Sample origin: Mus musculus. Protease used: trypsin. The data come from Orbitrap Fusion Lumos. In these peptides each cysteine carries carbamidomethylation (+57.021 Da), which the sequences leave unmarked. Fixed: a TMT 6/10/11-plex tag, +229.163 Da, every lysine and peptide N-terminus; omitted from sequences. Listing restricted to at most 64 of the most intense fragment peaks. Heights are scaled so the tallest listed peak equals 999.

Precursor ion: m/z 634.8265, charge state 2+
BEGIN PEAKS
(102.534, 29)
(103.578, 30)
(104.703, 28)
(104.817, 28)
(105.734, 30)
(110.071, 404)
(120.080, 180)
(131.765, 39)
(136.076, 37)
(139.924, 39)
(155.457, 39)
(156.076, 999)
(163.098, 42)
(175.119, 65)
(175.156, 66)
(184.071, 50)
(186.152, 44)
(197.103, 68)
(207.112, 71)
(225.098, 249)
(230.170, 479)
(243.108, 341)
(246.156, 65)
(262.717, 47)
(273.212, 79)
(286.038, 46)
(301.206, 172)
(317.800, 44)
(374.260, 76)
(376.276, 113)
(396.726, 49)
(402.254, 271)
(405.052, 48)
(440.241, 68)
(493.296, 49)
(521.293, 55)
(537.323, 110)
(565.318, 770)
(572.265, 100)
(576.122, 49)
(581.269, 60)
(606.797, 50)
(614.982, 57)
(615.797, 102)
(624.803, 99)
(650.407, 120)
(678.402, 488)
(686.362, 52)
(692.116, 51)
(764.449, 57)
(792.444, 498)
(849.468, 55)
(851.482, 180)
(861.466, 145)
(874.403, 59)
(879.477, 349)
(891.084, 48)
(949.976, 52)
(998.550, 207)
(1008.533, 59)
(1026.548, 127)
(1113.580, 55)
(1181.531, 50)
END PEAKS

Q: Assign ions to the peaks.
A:
mz,ion
110.071,Imm-H
120.080,Imm-F
136.076,Imm-Y
156.076,y1
225.098,y2-18
230.170,cleaved tag
243.108,y2
273.212,a1
301.206,b1
374.260,a2
402.254,b2
537.323,a3
565.318,b3
650.407,a4
678.402,b4
764.449,a5
792.444,b5
851.482,a6
861.466,b6-18
879.477,b6
998.550,a7
1008.533,b7-18
1026.548,b7
1113.580,b8

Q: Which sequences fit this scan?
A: ATYLNSFSH [near certain, 99%]